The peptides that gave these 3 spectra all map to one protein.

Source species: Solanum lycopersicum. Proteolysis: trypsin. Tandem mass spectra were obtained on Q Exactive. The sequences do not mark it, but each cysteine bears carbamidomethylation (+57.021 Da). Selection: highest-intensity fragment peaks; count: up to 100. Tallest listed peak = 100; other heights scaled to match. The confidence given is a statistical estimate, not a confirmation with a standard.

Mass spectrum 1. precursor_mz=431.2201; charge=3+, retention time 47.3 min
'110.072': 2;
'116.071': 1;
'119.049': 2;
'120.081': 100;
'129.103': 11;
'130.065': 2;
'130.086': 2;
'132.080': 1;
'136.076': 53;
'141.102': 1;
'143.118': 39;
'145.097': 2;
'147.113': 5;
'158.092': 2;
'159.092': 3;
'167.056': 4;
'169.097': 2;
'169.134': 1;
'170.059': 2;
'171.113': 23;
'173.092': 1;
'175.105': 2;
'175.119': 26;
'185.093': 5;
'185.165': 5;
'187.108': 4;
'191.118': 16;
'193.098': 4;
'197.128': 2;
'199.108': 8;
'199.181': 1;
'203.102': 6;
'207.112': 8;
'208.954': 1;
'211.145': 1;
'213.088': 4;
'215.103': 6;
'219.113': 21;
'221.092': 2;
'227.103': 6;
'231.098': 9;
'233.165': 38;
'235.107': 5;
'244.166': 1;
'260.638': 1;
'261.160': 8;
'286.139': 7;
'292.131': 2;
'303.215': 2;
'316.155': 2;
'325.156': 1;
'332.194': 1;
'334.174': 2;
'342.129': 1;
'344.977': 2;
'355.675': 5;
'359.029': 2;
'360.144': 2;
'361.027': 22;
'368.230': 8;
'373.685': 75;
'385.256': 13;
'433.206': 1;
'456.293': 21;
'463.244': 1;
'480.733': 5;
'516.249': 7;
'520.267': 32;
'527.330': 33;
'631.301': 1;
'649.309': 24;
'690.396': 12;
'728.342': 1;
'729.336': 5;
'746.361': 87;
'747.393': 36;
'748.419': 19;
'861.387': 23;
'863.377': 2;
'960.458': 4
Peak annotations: 175.119 y1 +R; 303.215 y2 +K; 463.244 y3 +C; 520.267 y4 +G; 260.638 y4(2+); 649.309 y5 +E; 325.156 y5(2+); 746.361 y6 +P; 373.685 y6(2+); 861.387 y7 +D; 960.458 y8 +V; 480.733 y8(2+); 516.249 y9(2+) +A; 261.160 b2 +LF; 332.194 b3 +A; 158.092 y1-NH3; 631.301 y5-H2O; 316.155 y5-H2O(2+); 728.342 y6-H2O; 729.336 y6-NH3; 233.165 a2; 143.118 int(AV-CO); 171.113 int(AV); 185.093 int(DP-CO); 187.108 int(VD-CO); 191.118 int(FA-CO); 199.108 int(PE-CO); 213.088 int(DP); 215.103 int(VD); 219.113 int(FA); 227.103 int(PE); 286.139 int(AVD); 342.129 int(DPE); 433.206 int(FAVD); 120.081 Imm-F
Peptide call: LFAVDPEGCKR
Estimated confidence: 99%
Other contenders: n/a

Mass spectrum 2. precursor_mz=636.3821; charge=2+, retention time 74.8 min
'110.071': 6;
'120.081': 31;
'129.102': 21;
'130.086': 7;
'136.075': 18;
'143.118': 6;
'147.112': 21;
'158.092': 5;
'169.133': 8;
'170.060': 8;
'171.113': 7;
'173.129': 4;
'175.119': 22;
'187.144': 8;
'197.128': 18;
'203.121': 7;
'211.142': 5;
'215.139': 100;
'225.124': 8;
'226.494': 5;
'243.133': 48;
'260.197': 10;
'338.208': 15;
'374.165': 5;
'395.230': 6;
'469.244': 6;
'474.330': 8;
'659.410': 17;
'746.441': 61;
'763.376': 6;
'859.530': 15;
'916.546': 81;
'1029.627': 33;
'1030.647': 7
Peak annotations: 147.112 y1 +K; 260.197 y2 +L; 474.330 y4 +TL; 659.410 y6 +GQ; 746.441 y7 +S; 859.530 y8 +L; 916.546 y9 +G; 1029.627 y10 +I; 243.133 b2 +EI; 129.102 y1-H2O; 130.086 y1-NH3; 225.124 b2-H2O; 338.208 b3-H2O; 395.230 b4-H2O; 215.139 a2; 143.118 int(IG-CO); 171.113 int(IG); 374.165 int(SGQT)
Peptide call: EIIGLSGQTLLK
Estimated confidence: 99%
Other contenders: n/a

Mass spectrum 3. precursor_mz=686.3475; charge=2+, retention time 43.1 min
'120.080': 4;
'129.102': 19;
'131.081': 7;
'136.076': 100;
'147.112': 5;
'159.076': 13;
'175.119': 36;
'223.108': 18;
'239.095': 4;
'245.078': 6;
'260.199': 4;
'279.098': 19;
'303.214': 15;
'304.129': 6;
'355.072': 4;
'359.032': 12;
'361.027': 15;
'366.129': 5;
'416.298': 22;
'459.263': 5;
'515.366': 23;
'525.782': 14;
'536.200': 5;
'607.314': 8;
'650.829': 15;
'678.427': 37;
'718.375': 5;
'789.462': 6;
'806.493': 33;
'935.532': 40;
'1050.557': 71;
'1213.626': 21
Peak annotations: 175.119 y1 +R; 303.214 y2 +K; 416.298 y3 +L; 515.366 y4 +V; 678.427 y5 +Y; 806.493 y6 +Q; 935.532 y7 +E; 1050.557 y8 +D; 525.782 y8(2+); 1213.626 y9 +Y; 607.314 y9(2+); 650.829 y10(2+) +S; 159.076 b2 +AS; 789.462 y6-NH3; 459.263 y7-H2O(2+); 304.129 b3-H2O; 131.081 a2; 245.078 int(DE); 279.098 int(YD); 366.129 int(SYD); 536.200 int(YDEQ); 136.076 Imm-Y
Peptide call: ASYDEQYVLKR
Estimated confidence: 99%
Other contenders: n/a

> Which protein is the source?
2Fe-2S ferredoxin-type domain-containing protein (LOC101258765, A0A3Q7H4M5).

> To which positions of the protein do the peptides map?
LFAVDPEGCKR (46-56), EIIGLSGQTLLK (57-68), ASYDEQYVLKR (108-118).

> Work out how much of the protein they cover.
The peptides include 34 of the 157 residues of the protein (22%).